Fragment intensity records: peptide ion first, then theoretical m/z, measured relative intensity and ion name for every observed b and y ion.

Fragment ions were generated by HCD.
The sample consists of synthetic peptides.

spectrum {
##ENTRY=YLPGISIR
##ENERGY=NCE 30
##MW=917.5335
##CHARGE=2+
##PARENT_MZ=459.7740
m/z (Th) | Abund | ion
:--- | :--- | :---
175.119 | 40 | y1
244.663 | 2 | y4²⁺
277.155 | 81 | b2
288.203 | 12 | y2
321.700 | 999 | y6²⁺
375.235 | 88 | y3
378.242 | 9 | y7²⁺
488.319 | 81 | y4
545.341 | 327 | y5
642.393 | 959 | y6
755.477 | 8 | y7
}

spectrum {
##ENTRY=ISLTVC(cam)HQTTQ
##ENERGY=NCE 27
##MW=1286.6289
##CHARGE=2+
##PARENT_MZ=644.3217
m/z (Th) | Abund | ion
:--- | :--- | :---
147.076 | 733 | y1
201.123 | 614 | b2
248.124 | 563 | y2
415.255 | 144 | b4
437.198 | 77 | y7²⁺
544.264 | 156 | y9²⁺
571.287 | 75 | b10²⁺
614.289 | 243 | y5
774.320 | 614 | y6
873.388 | 504 | y7
939.472 | 187 | b8
974.436 | 999 | y8
1040.519 | 470 | b9
1087.520 | 458 | y9
1141.567 | 278 | b10
1174.552 | 495 | y10
}

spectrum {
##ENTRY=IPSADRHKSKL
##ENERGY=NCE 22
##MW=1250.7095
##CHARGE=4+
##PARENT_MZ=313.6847
m/z (Th) | Abund | ion
:--- | :--- | :---
132.102 | 17 | y1
256.833 | 4 | y6³⁺
260.197 | 8 | y2
306.695 | 5 | y5²⁺
347.229 | 12 | y3
347.865 | 37 | y9³⁺
374.212 | 64 | b10³⁺
380.216 | 999 | y10³⁺
384.746 | 23 | y6²⁺
442.259 | 11 | y7²⁺
475.324 | 5 | y4
477.778 | 74 | y8²⁺
521.294 | 331 | y9²⁺
612.383 | 6 | y5
}

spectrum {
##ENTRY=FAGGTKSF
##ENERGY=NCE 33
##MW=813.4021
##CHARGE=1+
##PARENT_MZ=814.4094
m/z (Th) | Abund | ion
:--- | :--- | :---
219.113 | 346 | b2
253.118 | 67 | y2
276.134 | 132 | b3
333.156 | 222 | b4
381.213 | 882 | y3
434.203 | 523 | b5
482.261 | 246 | y4
539.282 | 135 | y5
562.298 | 480 | b6
596.304 | 511 | y6
649.330 | 999 | b7
667.341 | 377 | y7
}

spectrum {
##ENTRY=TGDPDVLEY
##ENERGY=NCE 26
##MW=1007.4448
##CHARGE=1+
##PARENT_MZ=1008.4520
m/z (Th) | Abund | ion
:--- | :--- | :---
274.103 | 75 | b3
311.124 | 20 | y2
371.156 | 18 | b4
424.208 | 16 | y3
486.183 | 126 | b5
523.276 | 7 | y4
585.251 | 999 | b6
698.336 | 788 | b7
735.356 | 277 | y6
827.378 | 631 | b8
850.383 | 14 | y7
}

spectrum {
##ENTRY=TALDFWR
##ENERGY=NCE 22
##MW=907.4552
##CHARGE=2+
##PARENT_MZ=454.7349
m/z (Th) | Abund | ion
:--- | :--- | :---
173.092 | 587 | b2
175.119 | 21 | y1
286.176 | 62 | b3
361.198 | 45 | y2
368.692 | 122 | y5²⁺
401.203 | 34 | b4
404.211 | 20 | y6²⁺
508.267 | 181 | y3
548.271 | 7 | b5
623.294 | 472 | y4
734.351 | 3 | b6
736.378 | 999 | y5
807.415 | 103 | y6
}

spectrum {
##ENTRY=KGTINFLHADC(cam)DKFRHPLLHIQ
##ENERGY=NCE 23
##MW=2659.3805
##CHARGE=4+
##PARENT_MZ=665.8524
m/z (Th) | Abund | ion
:--- | :--- | :---
147.076 | 999 | y1
260.160 | 459 | y2
397.219 | 140 | y3
456.259 | 389 | b8²⁺
491.777 | 182 | b9²⁺
549.291 | 87 | b10²⁺
601.970 | 93 | b15³⁺
644.885 | 395 | y10²⁺
647.656 | 107 | b16³⁺
686.819 | 363 | b12²⁺
716.370 | 300 | y17³⁺
717.702 | 124 | b18³⁺
754.385 | 120 | y18³⁺
755.397 | 354 | b19³⁺
774.451 | 155 | b7
782.414 | 134 | y12²⁺
792.079 | 417 | y19³⁺
801.083 | 889 | b20³⁺
825.762 | 154 | y20³⁺
838.778 | 783 | b21³⁺
839.928 | 178 | y13²⁺
844.769 | 911 | y21³⁺
875.446 | 671 | y14²⁺
943.976 | 212 | y15²⁺
}

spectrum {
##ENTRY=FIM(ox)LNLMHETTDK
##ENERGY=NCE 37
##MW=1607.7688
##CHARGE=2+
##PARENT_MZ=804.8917
m/z (Th) | Abund | ion
:--- | :--- | :---
147.113 | 377 | y1
261.160 | 940 | b2
262.140 | 422 | y2
363.187 | 223 | y3
408.195 | 600 | b3
464.235 | 381 | y4
593.278 | 360 | y5
730.337 | 999 | y6
861.377 | 564 | y7
974.461 | 414 | y8
1088.504 | 569 | y9
1201.588 | 552 | y10
}

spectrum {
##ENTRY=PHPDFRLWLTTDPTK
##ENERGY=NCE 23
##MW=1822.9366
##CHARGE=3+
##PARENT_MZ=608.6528
m/z (Th) | Abund | ion
:--- | :--- | :---
147.113 | 26 | y1
235.119 | 487 | b2
345.213 | 179 | y3
447.199 | 23 | b4
689.380 | 163 | y11²⁺
740.373 | 155 | b12²⁺
795.420 | 999 | y13²⁺
839.423 | 11 | b14²⁺
863.949 | 7 | y14²⁺
}

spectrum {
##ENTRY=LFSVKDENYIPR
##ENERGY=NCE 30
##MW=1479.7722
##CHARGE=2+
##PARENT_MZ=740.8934
m/z (Th) | Abund | ion
:--- | :--- | :---
175.119 | 251 | y1
261.160 | 462 | b2
272.172 | 564 | y2
348.192 | 426 | b3
385.256 | 66 | y3
517.767 | 330 | y8²⁺
567.301 | 114 | y9²⁺
610.817 | 815 | y10²⁺
662.362 | 132 | y5
684.351 | 547 | y11²⁺
791.405 | 371 | y6
906.432 | 999 | y7
1034.526 | 909 | y8
1133.595 | 245 | y9
1220.627 | 644 | y10
}